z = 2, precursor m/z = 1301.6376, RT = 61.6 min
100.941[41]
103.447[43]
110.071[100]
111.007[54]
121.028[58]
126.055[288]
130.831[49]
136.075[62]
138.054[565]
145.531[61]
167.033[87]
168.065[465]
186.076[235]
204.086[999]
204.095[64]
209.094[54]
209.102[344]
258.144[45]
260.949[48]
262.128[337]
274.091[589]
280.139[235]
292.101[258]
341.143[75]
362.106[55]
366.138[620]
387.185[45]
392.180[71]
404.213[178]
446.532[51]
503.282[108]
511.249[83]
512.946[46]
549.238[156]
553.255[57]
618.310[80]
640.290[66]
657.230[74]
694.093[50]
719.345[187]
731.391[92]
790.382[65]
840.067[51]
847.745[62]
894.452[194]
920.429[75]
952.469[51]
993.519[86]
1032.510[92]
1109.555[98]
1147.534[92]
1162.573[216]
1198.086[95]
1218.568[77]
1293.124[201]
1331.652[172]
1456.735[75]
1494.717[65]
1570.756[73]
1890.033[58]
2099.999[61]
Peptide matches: {"HAAPGDAVAEIDALYDVYLDVQEK": "99%"}
PTMs: none; Molecular formula: C116H176N28O40; Theoretical neutral mass: 2601.2599 Da; Precursor error: +0.3 ppm; Explained intensity: 37%; Bond coverage: 16 of 23; Residues the ladder does not order: H1-A2, P4-D6, A7-V8, E10-I11, Q22-K24
Peak identities:
m/z 209.102: b2+
m/z 262.128: b3-H2O+
m/z 280.139: b3+
m/z 1293.124: parent-NH3++
m/z 894.452: y7+
m/z 719.345: b8+
m/z 404.213: y3+
m/z 1331.652: b14+
m/z 549.238: b6+
m/z 503.282: y4+
m/z 110.071: immonium H
m/z 731.391: y6+
m/z 1147.534: b12+
m/z 1032.510: b11+
m/z 993.519: y8+
m/z 511.249: internal PGDAVA
m/z 618.310: y5+
m/z 1218.568: b13+
m/z 341.143: internal APGD
m/z 1570.756: y13+
m/z 392.180: internal LYD
m/z 790.382: b9+
m/z 1494.717: b15+
m/z 136.075: immonium Y
m/z 2099.999: b20+
m/z 258.144: y2-H2O+
m/z 387.185: y3-NH3+

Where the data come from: Taxon: Homo sapiens. The study characterizes chondroitin sulfate linkage and heavy-chain cross-linkage region glycopeptides of the inter-alpha-trypsin inhibitor complex (bikunin) from human plasma, urine and cerebrospinal fluid. Tryptic glycopeptides were enriched by strong anion exchange with stepwise NaCl elution, partially depolymerized with chondroitinase ABC, and analyzed by LC-MS/MS under varying HCD conditions, including sodium adduct analysis and beta elimination. Sample conditions: material: urine. These are HCD spectra.